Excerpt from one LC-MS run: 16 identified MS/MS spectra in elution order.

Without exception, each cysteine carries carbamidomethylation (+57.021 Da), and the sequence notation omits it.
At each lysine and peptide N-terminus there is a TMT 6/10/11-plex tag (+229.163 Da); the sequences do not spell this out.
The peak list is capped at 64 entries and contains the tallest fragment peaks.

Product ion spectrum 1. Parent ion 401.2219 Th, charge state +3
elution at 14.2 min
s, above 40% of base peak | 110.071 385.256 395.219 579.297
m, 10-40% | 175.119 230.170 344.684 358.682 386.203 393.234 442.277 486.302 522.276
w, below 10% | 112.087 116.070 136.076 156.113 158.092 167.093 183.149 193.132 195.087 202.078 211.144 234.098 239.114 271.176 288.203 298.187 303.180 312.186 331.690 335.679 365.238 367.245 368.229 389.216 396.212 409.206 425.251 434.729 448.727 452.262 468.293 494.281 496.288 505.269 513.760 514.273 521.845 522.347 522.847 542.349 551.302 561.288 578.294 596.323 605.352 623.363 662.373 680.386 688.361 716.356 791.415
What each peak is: imm H at 110.07; imm R-17 at 112.09; imm Y at 136.08; y1-17 at 158.09; int(GH-28) at 167.09; y1 at 175.12; int(PL-28) at 183.15; y3(2+) at 193.13; int(GH) at 195.09; int(PL) at 211.14; whole tag at 230.17; int(HT) at 239.11; y2-17 at 271.18; y2 at 288.20; y5-18(2+) at 303.18; y5(2+) at 312.19; y6-18(2+) at 331.69; b4(2+) at 358.68; a1 at 365.24; y3-18 at 367.25; y3-17 at 368.23; y3 at 385.26; b1 at 393.23; parent-18(3+) at 395.22; y7-18(2+) at 396.21; b5(2+) at 409.21; b6-18(2+) at 448.73; y4-18 at 468.29; y4 at 486.30; a2 at 494.28; b7-18(2+) at 505.27; b7(2+) at 514.27; b2 at 522.28; a3 at 551.30; b3-18 at 561.29; b3 at 579.30; y5-18 at 605.35; y5 at 623.36; y6-18 at 662.37; y6 at 680.39; a4 at 688.36; b4 at 716.36; y7-18 at 791.42
Likeliest peptide: YEGHTPLR
Confidence: 0.99
Close rivals: none
Mods: only the fixed ones
Monoisotopic mass: 1200.6454 Da
Explained intensity: 81%
Bond coverage: 7 of 7
Measured neutral mass: 1200.644 Da

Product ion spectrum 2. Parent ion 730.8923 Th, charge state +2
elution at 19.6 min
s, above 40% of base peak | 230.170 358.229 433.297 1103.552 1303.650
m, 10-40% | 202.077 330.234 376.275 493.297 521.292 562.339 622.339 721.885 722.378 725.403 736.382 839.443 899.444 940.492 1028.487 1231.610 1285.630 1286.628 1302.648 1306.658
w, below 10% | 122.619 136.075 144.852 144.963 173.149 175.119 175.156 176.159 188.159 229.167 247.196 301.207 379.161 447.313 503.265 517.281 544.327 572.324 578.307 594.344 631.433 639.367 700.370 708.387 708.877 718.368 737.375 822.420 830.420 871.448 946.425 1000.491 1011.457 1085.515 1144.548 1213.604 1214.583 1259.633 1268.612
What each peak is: imm Y at 136.08; whole tag at 230.17; a1 at 330.23; b1 at 358.23; y1 at 376.28; int(YTN) at 379.16; y2 at 433.30; a2 at 493.30; b2 at 521.29; y3-18 at 544.33; y3 at 562.34; a3 at 594.34; b3 at 622.34; a4 at 708.39; b4-18 at 718.37; parent-18(2+) at 721.89; parent-17(2+) at 722.38; y4 at 725.40; b4 at 736.38; y5-17 at 822.42; y5 at 839.44; a5 at 871.45; b5 at 899.44; y6 at 940.49; a6 at 1000.49; b6-17 at 1011.46; b6 at 1028.49; b7 at 1085.52; y7 at 1103.55
Likeliest peptide: QYTNYEGK
Confidence: 0.99
Close rivals: none
Mods: only the fixed ones
Monoisotopic mass: 1459.7713 Da
Explained intensity: 66%
Bond coverage: 7 of 7
Measured neutral mass: 1459.770 Da

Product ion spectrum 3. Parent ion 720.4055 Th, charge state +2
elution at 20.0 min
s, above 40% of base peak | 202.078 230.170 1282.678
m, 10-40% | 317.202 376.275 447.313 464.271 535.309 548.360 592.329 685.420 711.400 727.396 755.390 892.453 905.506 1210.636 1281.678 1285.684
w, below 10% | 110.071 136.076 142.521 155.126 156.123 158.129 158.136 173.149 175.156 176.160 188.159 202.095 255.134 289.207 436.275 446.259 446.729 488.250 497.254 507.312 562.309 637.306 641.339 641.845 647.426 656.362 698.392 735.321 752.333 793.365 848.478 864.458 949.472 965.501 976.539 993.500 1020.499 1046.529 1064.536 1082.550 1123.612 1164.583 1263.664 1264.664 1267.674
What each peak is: imm H at 110.07; imm Y at 136.08; whole tag at 230.17; a1 at 289.21; b1 at 317.20; y1 at 376.28; a2 at 436.28; b2-18 at 446.26; b6(2+) at 446.73; y2 at 447.31; b2 at 464.27; b7-18(2+) at 488.25; b7(2+) at 497.25; a3 at 507.31; b3 at 535.31; y3 at 548.36; y8(2+) at 562.31; b4 at 592.33; y4 at 685.42; parent-18(2+) at 711.40; a5 at 727.40; b5 at 755.39; y5 at 848.48; a6 at 864.46; b6 at 892.45; y6 at 905.51; a7 at 965.50; y7 at 976.54; b7 at 993.50; b8-18 at 1046.53; b8 at 1064.54; y8 at 1123.61
Likeliest peptide: SFAGYHTAK
Confidence: 0.99
Close rivals: none
Mods: only the fixed ones
Monoisotopic mass: 1438.7974 Da
Explained intensity: 58%
Bond coverage: 8 of 8
Measured neutral mass: 1438.796 Da

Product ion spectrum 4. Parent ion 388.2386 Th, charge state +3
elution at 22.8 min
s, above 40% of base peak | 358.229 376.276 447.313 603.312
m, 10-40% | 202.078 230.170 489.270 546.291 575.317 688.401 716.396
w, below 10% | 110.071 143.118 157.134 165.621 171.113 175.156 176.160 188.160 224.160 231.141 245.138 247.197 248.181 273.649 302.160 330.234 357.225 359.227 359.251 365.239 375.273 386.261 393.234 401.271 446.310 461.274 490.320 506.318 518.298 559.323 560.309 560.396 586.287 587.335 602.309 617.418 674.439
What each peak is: int(GL-28) at 143.12; int(GL) at 171.11; y2(2+) at 224.16; whole tag at 230.17; a1 at 330.23; b1 at 358.23; y1-17 at 359.25; y1 at 376.28; y2 at 447.31; a2 at 461.27; b2 at 489.27; a3 at 518.30; b3 at 546.29; y3 at 560.40; a4 at 575.32; b4-17 at 586.29; b4 at 603.31; y4 at 617.42; y5 at 674.44; a5 at 688.40; b5 at 716.40
Likeliest peptide: QMGGLAK
Confidence: 0.99
Close rivals: none
Mods: only the fixed ones
Monoisotopic mass: 1161.6946 Da
Explained intensity: 86%
Bond coverage: 6 of 6
Measured neutral mass: 1161.694 Da

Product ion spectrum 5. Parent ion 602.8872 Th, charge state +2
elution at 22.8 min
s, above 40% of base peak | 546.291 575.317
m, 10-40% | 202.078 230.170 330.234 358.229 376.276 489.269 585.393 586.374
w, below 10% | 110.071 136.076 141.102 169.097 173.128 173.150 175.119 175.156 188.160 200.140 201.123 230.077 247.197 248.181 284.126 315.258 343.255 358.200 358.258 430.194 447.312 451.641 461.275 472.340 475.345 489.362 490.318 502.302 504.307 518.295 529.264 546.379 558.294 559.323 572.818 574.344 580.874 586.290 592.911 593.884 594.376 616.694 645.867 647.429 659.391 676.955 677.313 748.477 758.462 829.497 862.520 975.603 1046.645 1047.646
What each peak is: whole tag at 230.17; a1 at 315.26; b1 at 343.26; y1 at 376.28; y2 at 447.31; y3 at 546.38; parent-18(2+) at 593.88; parent-17(2+) at 594.38; y4 at 647.43; b4 at 659.39; y5 at 748.48; b5 at 758.46; b6 at 829.50; y6 at 862.52
Likeliest peptide: INTTVAK
Confidence: 0.90
Close rivals: none
Mods: only the fixed ones
Monoisotopic mass: 1203.7593 Da
Explained intensity: 19%
Bond coverage: 6 of 6
Measured neutral mass: 1203.760 Da

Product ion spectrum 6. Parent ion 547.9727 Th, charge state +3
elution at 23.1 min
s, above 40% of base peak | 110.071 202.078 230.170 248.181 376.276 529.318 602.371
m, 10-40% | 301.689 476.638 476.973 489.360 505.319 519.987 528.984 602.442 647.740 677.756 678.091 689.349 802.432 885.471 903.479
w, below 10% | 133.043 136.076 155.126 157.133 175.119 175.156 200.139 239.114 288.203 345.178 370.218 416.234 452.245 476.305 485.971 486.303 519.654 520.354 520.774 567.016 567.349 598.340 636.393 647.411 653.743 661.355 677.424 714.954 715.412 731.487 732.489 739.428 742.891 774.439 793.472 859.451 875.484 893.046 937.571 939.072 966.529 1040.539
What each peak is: imm H at 110.07; imm C(cam) at 133.04; whole tag at 230.17; int(TH) at 239.11; y3(2+) at 301.69; y4(2+) at 370.22; y1 at 376.28; b2 at 416.23; y2 at 505.32; b7(2+) at 520.77; b3 at 529.32; y3 at 602.37; a4 at 661.36; b4 at 689.35; y4 at 739.43; a5 at 774.44; b5 at 802.43; a6 at 875.48; b6-18 at 885.47; b6 at 903.48; b7 at 1040.54
Likeliest peptide: EGICITHPEK
Confidence: 0.99
Close rivals: none
Mods: only the fixed ones
Monoisotopic mass: 1640.8962 Da
Explained intensity: 53%
Bond coverage: 8 of 9
Measured neutral mass: 1640.896 Da

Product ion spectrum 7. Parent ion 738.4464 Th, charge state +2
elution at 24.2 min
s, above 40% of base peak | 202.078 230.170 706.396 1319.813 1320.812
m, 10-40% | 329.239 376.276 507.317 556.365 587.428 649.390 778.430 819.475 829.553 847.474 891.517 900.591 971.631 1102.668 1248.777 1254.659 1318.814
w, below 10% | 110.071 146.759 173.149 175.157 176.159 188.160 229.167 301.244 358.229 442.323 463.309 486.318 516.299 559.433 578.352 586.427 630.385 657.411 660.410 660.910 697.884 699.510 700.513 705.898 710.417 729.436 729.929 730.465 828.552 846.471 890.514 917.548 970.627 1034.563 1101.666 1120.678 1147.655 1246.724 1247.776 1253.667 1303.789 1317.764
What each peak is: whole tag at 230.17; a1 at 301.24; b1 at 329.24; y1 at 376.28; b2 at 442.32; y2 at 463.31; b3 at 556.37; b4 at 657.41; parent-18(2+) at 729.44; parent-17(2+) at 729.93; y6 at 819.48; y8 at 1034.56; y9 at 1147.66
Likeliest peptide: VINTPTASSK
Confidence: 0.90
Close rivals: none
Mods: only the fixed ones
Monoisotopic mass: 1474.8761 Da
Explained intensity: 24%
Bond coverage: 6 of 9
Measured neutral mass: 1474.878 Da

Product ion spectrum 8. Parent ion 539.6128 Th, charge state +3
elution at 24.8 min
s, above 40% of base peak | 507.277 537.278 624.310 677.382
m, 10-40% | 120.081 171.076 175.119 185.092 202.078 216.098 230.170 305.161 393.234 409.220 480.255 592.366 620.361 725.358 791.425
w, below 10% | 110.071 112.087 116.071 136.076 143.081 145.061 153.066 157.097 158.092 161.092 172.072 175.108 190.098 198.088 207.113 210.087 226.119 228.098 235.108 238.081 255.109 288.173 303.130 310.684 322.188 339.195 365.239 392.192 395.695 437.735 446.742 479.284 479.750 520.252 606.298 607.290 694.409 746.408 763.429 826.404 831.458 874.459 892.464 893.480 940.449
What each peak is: imm R-17 at 112.09; imm F at 120.08; imm Y at 136.08; int(SG) at 145.06; y1-17 at 158.09; int(GN) at 172.07; y1 at 175.12; int(NT-18) at 198.09; int(SF-28) at 207.11; int(NT) at 216.10; whole tag at 230.17; int(SF) at 235.11; int(SGAS) at 303.13; y2-17 at 305.16; y2 at 322.19; a1 at 365.24; y3-17 at 392.19; b1 at 393.23; y3 at 409.22; a2 at 479.28; y4 at 480.26; b2 at 507.28; y5-17 at 520.25; y5 at 537.28; a3 at 592.37; y6-18 at 606.30; b3 at 620.36; y6 at 624.31; b4 at 677.38; y7 at 725.36; a5 at 763.43; b5 at 791.43; y8 at 826.40; b6-18 at 874.46; b6 at 892.46; y9 at 940.45
Likeliest peptide: YNLGNTTSGASFR
Confidence: 0.99
Close rivals: none
Mods: only the fixed ones
Monoisotopic mass: 1615.8157 Da
Explained intensity: 82%
Bond coverage: 12 of 12
Measured neutral mass: 1615.817 Da

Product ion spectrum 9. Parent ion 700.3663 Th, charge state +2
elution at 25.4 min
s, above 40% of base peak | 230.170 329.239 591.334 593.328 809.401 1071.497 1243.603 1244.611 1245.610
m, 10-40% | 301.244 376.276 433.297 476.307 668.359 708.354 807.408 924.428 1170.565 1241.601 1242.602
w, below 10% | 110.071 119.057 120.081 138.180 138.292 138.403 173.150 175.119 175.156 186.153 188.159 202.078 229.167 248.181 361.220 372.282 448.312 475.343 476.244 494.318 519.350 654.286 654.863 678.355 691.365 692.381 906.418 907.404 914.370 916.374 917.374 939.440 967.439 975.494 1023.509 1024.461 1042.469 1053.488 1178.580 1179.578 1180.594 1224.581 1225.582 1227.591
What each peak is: imm F at 120.08; whole tag at 230.17; a1 at 301.24; b1 at 329.24; y1 at 376.28; y2 at 433.30; a2 at 448.31; b2 at 476.31; b3 at 591.33; y3 at 593.33; parent-18(2+) at 691.37; b4 at 692.38; y4 at 708.35; b5 at 807.41; y5 at 809.40; y6-18 at 906.42; y6-17 at 907.40; y6 at 924.43; a6 at 939.44; b6 at 967.44; b7 at 1024.46; y7-18 at 1053.49; y7 at 1071.50
Likeliest peptide: VFDTDCGK
Confidence: 0.99
Close rivals: none
Mods: only the fixed ones
Monoisotopic mass: 1398.7219 Da
Explained intensity: 59%
Bond coverage: 7 of 7
Measured neutral mass: 1398.718 Da

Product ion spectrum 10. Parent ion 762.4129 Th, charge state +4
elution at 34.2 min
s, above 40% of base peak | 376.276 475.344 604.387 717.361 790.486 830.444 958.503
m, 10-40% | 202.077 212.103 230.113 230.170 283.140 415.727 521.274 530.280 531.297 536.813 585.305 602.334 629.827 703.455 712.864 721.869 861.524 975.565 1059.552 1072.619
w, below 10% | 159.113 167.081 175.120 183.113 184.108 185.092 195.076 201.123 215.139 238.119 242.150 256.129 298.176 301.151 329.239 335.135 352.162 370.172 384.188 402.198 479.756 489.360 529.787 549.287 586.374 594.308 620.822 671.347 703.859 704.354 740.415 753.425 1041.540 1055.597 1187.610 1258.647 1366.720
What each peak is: int(VT-18) at 183.11; int(NP-28) at 184.11; int(VT) at 201.12; int(NP) at 212.10; int(TI) at 215.14; int(QT) at 230.11; whole tag at 230.17; int(LQ) at 242.15; int(PNA) at 283.14; int(TQA) at 301.15; b1 at 329.24; int(PNAS) at 370.17; y1 at 376.28; int(TQAT) at 402.20; y2 at 475.34; b3 at 531.30; y8(2+) at 536.81; y3-18 at 586.37; b4 at 602.33; y3 at 604.39; y4 at 703.46; b5 at 717.36; y5 at 790.49; b6 at 830.44; y6 at 861.52; b7 at 958.50; y7 at 975.57; b8-18 at 1041.54; y8-17 at 1055.60; b8 at 1059.55; y8 at 1072.62; b9 at 1187.61; b10 at 1258.65
Likeliest peptide: VSDADLQTQATTIVTSNPNASVEVK
Confidence: 0.99
Close rivals: none
Mods: only the fixed ones
Monoisotopic mass: 3045.6236 Da
Explained intensity: 74%
Bond coverage: 17 of 24
Measured neutral mass: 3045.622 Da

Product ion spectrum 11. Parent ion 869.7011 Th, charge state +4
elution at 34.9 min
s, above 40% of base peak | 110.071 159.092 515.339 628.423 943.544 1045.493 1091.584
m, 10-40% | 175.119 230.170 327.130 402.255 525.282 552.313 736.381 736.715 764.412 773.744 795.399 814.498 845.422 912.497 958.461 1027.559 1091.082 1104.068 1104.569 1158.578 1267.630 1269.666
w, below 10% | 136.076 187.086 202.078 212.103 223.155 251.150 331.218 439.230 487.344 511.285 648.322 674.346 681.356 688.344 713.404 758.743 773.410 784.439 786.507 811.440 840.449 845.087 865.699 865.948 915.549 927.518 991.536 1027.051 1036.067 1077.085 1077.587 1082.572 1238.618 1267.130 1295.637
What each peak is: imm H at 110.07; imm Y at 136.08; imm W at 159.09; y1 at 175.12; int(PN) at 212.10; int(HI-28) at 223.16; whole tag at 230.17; int(HI) at 251.15; int(PND) at 327.13; b1 at 331.22; b2 at 402.26; y3 at 439.23; a3 at 487.34; b3 at 515.34; y4 at 552.31; b4 at 628.42; y10(2+) at 648.32; y5 at 681.36; int(PKEE) at 713.40; y16(3+) at 736.38; y16(3+)+i at 736.72; b16(3+) at 773.41; b16(3+)+i at 773.74; int(PKEEA) at 784.44; a5 at 786.51; y6 at 795.40; b5 at 814.50; y19(3+) at 845.09; y19(3+)+i at 845.42; int(PKEEAQ) at 912.50; a6 at 915.55; b6 at 943.54; y7 at 958.46; b13(2+) at 991.54; b14(2+) at 1027.05; b14(2+)+i at 1027.56; y8 at 1045.49; b15-17(2+) at 1082.57; b15(2+) at 1091.08; b15(2+)+i at 1091.58; y16(2+) at 1104.07; y16(2+)+i at 1104.57; y9 at 1158.58; y19(2+) at 1267.13; b9 at 1269.67; y10 at 1295.64
Likeliest peptide: TAIIWEPNDPKEEAQHISYNELYTR
Confidence: 0.99
Close rivals: none
Mods: only the fixed ones
Monoisotopic mass: 3474.7825 Da
Explained intensity: 87%
Bond coverage: 18 of 24
Measured neutral mass: 3474.775 Da

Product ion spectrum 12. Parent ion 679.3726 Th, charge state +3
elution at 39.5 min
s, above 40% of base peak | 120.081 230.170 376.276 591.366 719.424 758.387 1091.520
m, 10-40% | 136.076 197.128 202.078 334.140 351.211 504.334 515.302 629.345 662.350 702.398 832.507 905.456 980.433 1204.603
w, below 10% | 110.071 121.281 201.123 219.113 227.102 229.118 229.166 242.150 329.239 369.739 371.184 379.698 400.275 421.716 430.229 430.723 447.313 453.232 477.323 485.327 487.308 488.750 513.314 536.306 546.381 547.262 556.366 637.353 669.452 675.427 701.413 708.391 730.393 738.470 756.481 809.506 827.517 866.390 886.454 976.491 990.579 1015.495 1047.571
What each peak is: imm F at 120.08; int(DL-28) at 201.12; int(FA) at 219.11; int(DL) at 229.12; whole tag at 230.17; int(LQ) at 242.15; b1 at 329.24; int(FAD) at 334.14; y4-18(2+) at 351.21; y1 at 376.28; b2 at 400.28; a3 at 487.31; y2 at 504.33; b3 at 515.30; y3 at 591.37; b4 at 629.35; y4-18 at 701.41; y4-17 at 702.40; y4 at 719.42; a5 at 730.39; b5 at 758.39; y5 at 832.51; b6 at 905.46; b7 at 976.49; b8 at 1091.52; b9 at 1204.60
Likeliest peptide: VADNEFADLLQSQK
Confidence: 0.99
Close rivals: none
Mods: only the fixed ones
Monoisotopic mass: 2035.0992 Da
Explained intensity: 75%
Bond coverage: 13 of 13
Measured neutral mass: 2035.096 Da
Probably mixed in: FCEAENIVAVEVAK, 3+, precursor 679.71. Ions: y2 at 447.31; y3 at 546.38; y4 at 675.43; b5 at 866.39; b6 at 980.43

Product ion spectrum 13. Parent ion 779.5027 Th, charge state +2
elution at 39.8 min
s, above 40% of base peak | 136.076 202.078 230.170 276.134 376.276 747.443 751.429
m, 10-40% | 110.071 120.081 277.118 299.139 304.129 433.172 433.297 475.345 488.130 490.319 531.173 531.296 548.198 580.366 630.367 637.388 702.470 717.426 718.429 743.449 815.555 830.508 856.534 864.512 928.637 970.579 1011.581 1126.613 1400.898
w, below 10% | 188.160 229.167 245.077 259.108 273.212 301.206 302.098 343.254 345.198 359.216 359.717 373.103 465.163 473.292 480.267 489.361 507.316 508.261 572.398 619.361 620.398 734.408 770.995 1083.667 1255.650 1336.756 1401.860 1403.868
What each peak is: whole tag at 230.17; a1 at 273.21; b1 at 301.21; y1 at 376.28; y2 at 475.35; b3 at 531.30; y9-18(2+) at 620.40; b4 at 630.37; y4 at 702.47; b5 at 743.45; parent-17(2+) at 771.00; y5 at 815.56; b6 at 856.53; y6 at 928.64; b7 at 970.58; b8 at 1083.67
Likeliest peptide: ATEVIINIVK
Confidence: 0.99
Close rivals: none
Mods: only the fixed ones
Monoisotopic mass: 1556.9907 Da
Explained intensity: 28%
Bond coverage: 8 of 9
Measured neutral mass: 1556.991 Da

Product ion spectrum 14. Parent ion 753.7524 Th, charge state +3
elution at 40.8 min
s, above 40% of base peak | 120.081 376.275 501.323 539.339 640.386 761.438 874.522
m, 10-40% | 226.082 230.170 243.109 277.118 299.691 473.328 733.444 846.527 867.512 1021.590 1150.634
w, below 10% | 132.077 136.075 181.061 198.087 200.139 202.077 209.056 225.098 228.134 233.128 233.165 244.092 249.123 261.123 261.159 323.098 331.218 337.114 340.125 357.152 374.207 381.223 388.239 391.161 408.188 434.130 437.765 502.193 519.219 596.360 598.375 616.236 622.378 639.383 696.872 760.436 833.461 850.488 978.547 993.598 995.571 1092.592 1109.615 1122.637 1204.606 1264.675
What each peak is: imm F at 120.08; imm Y at 136.08; int(NI-28) at 200.14; int(EN-18) at 226.08; int(NI) at 228.13; whole tag at 230.17; int(PY-28) at 233.13; int(IF-28) at 233.17; int(NQ) at 243.11; int(EN) at 244.09; int(FE-28) at 249.12; int(PY) at 261.12; int(IF) at 261.16; int(FE) at 277.12; b1 at 331.22; int(NQN) at 357.15; int(LPY) at 374.21; y1 at 376.28; b2 at 388.24; int(FEN) at 391.16; a3 at 473.33; b3 at 501.32; int(FENQ) at 519.22; y2 at 539.34; b4 at 598.38; y3-18 at 622.38; y3 at 640.39; a5 at 733.44; b5 at 761.44; a6 at 846.53; y5-17 at 850.49; y5 at 867.51; b6 at 874.52; y6-17 at 978.55; a7 at 993.60; y6 at 995.57; b7 at 1021.59; y7-17 at 1092.59; y7 at 1109.62; a8 at 1122.64; b8 at 1150.63; b9 at 1264.68
Likeliest peptide: TGLPYIFENQNITYK
Confidence: 0.99
Close rivals: none
Mods: only the fixed ones
Monoisotopic mass: 2258.2353 Da
Explained intensity: 89%
Bond coverage: 13 of 14
Measured neutral mass: 2258.235 Da

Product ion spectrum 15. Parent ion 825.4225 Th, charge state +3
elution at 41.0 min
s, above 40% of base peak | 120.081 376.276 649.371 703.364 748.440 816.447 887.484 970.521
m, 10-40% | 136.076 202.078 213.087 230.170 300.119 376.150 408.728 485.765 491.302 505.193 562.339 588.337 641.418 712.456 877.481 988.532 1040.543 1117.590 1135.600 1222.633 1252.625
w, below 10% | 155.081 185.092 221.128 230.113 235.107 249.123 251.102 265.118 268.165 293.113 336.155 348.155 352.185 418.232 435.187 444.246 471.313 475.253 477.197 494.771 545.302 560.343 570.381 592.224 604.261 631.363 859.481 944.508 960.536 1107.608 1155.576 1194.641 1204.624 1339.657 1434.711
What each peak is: imm F at 120.08; imm Y at 136.08; int(SP) at 185.09; int(PD) at 213.09; int(TF-28) at 221.13; whole tag at 230.17; int(FS) at 235.11; int(TF) at 249.12; int(YE-28) at 265.12; int(YE) at 293.11; int(SPD) at 300.12; int(TFS) at 336.16; int(PDY) at 376.15; y1 at 376.28; b2 at 418.23; b3 at 475.25; y2 at 491.30; int(PDYE) at 505.19; a4 at 560.34; y3 at 562.34; b4 at 588.34; int(PDYEV) at 604.26; y4-18 at 631.36; y4 at 649.37; b5 at 703.36; y5 at 748.44; b6 at 816.45; y6 at 877.48; b7 at 887.48; a8 at 960.54; b8-18 at 970.52; b8 at 988.53; y7 at 1040.54; a9 at 1107.61; b9-18 at 1117.59; b9 at 1135.60; y8 at 1155.58; a10 at 1194.64; b10-18 at 1204.62; b10 at 1222.63; y9 at 1252.63; y10 at 1339.66; b12 at 1434.71
Likeliest peptide: GMGIDLATFSPDYEVSADK
Confidence: 0.99
Close rivals: none
Mods: only the fixed ones
Monoisotopic mass: 2473.2452 Da
Explained intensity: 85%
Bond coverage: 17 of 18
Measured neutral mass: 2473.246 Da

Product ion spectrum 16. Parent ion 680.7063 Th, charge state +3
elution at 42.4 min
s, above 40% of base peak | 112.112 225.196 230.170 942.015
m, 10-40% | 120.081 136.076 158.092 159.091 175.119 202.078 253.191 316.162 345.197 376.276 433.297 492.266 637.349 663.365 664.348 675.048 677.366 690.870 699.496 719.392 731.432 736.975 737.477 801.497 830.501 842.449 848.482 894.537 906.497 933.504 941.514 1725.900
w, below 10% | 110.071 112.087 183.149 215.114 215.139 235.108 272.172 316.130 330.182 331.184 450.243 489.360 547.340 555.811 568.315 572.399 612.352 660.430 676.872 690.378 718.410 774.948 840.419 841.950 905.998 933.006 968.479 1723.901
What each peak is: imm R-17 at 112.09; imm Y at 136.08; y1-17 at 158.09; y1 at 175.12; whole tag at 230.17; y2 at 272.17; y5-18(2+) at 330.18; y5 at 677.37; b5 at 731.43; b6 at 830.50; y6 at 840.42; y7 at 968.48
Likeliest peptide: MILSGVLEQYYEIPR
Confidence: 0.90
Close rivals: none
Mods: only the fixed ones
Monoisotopic mass: 2039.0964 Da
Explained intensity: 20%
Bond coverage: 7 of 14
Measured neutral mass: 2039.097 Da

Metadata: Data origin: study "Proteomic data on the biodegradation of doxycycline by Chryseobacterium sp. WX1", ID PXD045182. The material is from Chryseobacterium sp. P567. The sample: strain: WX1; material: cells; time: 24 h; medium: doxycycline degradation medium. Proteins were subjected to digestion with trypsin. Tandem mass spectra were obtained on Orbitrap Exploris 480 by means of HCD fragmentation.